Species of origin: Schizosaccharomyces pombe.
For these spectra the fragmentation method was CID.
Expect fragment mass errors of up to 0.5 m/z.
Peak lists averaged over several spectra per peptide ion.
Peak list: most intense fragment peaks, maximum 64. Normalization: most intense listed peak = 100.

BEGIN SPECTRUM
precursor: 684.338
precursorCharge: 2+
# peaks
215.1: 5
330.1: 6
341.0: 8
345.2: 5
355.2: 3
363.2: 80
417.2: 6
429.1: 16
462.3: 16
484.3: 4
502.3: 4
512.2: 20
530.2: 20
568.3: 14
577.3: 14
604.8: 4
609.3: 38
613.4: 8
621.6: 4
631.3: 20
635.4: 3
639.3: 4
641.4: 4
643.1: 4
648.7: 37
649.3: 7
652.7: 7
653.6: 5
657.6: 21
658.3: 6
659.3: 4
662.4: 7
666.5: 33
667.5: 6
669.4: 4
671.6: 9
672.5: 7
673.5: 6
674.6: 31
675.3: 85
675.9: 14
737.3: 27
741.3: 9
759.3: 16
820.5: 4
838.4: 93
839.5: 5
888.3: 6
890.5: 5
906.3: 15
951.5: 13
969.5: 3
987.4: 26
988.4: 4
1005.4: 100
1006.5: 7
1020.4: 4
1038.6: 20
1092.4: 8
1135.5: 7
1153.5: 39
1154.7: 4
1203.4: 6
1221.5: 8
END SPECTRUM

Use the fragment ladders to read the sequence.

The precursor's neutral mass is 1366.661 Da, given m/z 684.338 and charge 2+.

y ions read from the C-terminal end; the starting point is water plus a proton (19.018):
y 363.2: +344.2 = a stretch of undetermined residues
y 462.3: +99.1 = V
y 609.3: +147.0 = F
y 737.3: +128.0 = K/Q
y 838.4: +101.1 = T
y 951.5: +113.1 = L/I
y 1038.6: +87.1 = S
y 1153.5: +114.9 = D
Last y ion to whole peptide (MH+): 214.2 = maybe D + V, or L/I + T; order not shown

b ladder from the N-terminus, baseline proton = 1.007:
b2 215.1: +214.1 = maybe D + V, or L/I + T; order not shown
b3 330.1: +115.0 = D
b4 417.2: +87.1 = S
b5 530.2: +113.0 = L/I
b6 631.3: +101.1 = T
b7 759.3: +128.0 = K/Q
b8 906.3: +147.0 = F
b9 1005.4: +99.1 = V
b10 1092.4: +87.0 = S
b11 1221.5: +129.1 = E
From: last b ion; to: whole peptide (MH+ - H2O); difference: 128.2 = K/Q

These steps get as far as [gap 214.1]DSLT(K/Q)FVSE(K/Q), leaving the gaps open. Any L could be I.

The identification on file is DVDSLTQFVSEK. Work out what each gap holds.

214.1 = DV (calculated 214.095)
The whole peptide comes to 1366.662 Da, against 1366.661 measured.

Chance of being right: 0.99
Fragment annotation: [(1005.4, "b9"), (838.4, "y7"), (675.3, "p-H2O 2+"), (363.2, "y3"), (1153.5, "y10"), (609.3, "y5"), (737.3, "y6"), (987.4, "b9-H2O"), (631.3, "b6"), (530.2, "b5"), (1038.6, "y9"), (512.2, "b5-H2O"), (462.3, "y4"), (759.3, "b7"), (906.3, "b8"), (568.3, "y10-H2O 2+"), (577.3, "y10 2+"), (951.5, "y8"), (741.3, "b7-H2O"), (1092.4, "b10"), (1221.5, "b11"), (613.4, "b6-H2O"), (1006.5, "b9 13C"), (1135.5, "y10-H2O"), (330.1, "b3"), (888.3, "b8-H2O"), (417.2, "b4"), (345.2, "y3-H2O"), (839.5, "y7 13C"), (215.1, "b2"), (502.3, "a5"), (820.5, "y7-H2O"), (1154.7, "y10 13C")]